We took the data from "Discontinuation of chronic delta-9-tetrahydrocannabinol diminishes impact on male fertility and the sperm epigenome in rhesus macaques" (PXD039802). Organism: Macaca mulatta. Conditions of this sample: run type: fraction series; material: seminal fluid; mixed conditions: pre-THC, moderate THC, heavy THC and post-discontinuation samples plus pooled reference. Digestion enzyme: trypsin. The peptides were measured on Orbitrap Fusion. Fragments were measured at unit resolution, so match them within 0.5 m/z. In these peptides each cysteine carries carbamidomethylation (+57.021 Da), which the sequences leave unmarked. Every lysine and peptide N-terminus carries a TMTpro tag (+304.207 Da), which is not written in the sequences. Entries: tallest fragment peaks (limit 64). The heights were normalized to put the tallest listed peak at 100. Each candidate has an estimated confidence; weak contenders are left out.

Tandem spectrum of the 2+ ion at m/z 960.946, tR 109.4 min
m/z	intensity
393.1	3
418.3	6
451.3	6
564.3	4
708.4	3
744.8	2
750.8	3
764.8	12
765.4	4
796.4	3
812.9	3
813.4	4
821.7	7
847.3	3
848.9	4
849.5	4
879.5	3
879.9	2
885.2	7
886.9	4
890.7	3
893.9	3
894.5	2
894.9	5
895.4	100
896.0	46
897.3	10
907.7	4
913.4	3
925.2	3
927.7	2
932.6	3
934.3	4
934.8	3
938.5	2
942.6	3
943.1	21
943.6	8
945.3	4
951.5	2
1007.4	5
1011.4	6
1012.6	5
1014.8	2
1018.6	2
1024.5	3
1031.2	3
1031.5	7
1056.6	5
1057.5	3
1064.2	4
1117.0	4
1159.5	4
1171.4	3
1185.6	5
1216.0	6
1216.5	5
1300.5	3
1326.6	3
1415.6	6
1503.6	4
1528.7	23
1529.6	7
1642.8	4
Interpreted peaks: {"y3 +NFL": 393.1, "y8": 1024.5, "y12": 1503.6, "b1 +L": 418.3, "b4 +SCM": 796.4, "b5 +T": 897.3, "b6 +N": 1011.4, "b7 +C": 1171.4, "b8 +E": 1300.5, "b9 +D": 1415.6, "b10 +I": 1528.7, "b11 +N": 1642.8, "y8-NH3": 1007.4, "b5-H2O": 879.5, "b10 isotope": 1529.6}
Best candidate: LSCMTNCEDINFL, fairly high, 90%
Elemental formula: C74[13C]7H130N18[15N]2O27S3
Backbone bonds with an ion: 9 of 12
Stretches of unproven order: S2-M4, F12-L13